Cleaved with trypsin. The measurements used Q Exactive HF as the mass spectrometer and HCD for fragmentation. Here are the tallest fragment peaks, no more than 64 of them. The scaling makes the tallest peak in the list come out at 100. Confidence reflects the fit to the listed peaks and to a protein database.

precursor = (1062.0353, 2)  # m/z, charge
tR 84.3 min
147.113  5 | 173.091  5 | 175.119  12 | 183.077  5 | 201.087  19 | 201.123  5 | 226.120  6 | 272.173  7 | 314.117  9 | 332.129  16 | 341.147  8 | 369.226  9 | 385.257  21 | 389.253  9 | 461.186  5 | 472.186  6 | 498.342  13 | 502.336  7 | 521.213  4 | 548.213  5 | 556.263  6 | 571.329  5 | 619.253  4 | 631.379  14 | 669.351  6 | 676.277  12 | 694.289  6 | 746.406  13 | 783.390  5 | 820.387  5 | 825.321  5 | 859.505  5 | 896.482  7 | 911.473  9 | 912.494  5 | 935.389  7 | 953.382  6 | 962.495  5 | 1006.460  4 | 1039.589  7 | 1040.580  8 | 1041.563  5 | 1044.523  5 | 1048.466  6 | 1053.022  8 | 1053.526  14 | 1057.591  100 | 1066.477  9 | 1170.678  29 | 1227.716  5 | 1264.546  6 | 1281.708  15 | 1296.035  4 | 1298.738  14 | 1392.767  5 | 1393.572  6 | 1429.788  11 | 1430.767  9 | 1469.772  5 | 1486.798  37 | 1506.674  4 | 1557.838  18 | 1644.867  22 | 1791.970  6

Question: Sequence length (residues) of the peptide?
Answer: 19 residues in total.

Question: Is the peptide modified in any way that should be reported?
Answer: None to report.

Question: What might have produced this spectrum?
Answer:
* EAMFSAGMQLPTLDEINKK (0.99)

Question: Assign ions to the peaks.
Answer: 147.113: y1+ | 173.091: a2+ | 183.077: b2-H2O+ | 201.087: b2+ | 314.117: b3-H2O+ | 332.129: b3+ | 389.253: y3+ | 461.186: b4-H2O+ | 502.336: y4+ | 548.213: b5-H2O+ | 556.263: int. PTLDE | 619.253: b6-H2O+ | 631.379: y5+ | 669.351: int. PTLDEI | 676.277: b7-H2O+ | 694.289: b7+ | 746.406: y6+ | 825.321: b8+ | 896.482: y16++ | 953.382: b9+ | 1039.589: y9-H2O+ | 1048.466: b10-H2O+ | 1053.022: prec-H2O++ | 1053.526: prec-NH3++ | 1057.591: y9+ | 1066.477: b10+ | 1170.678: y10+ | 1281.708: y11-NH3+ | 1298.738: y11+ | 1429.788: y12+ | 1469.772: y13-NH3+ | 1486.798: y13+ | 1557.838: y14+ | 1644.867: y15+

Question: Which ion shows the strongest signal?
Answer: m/z 1057.591 = y9+; the last 9 residues (PTLDEINKK), charge 1+.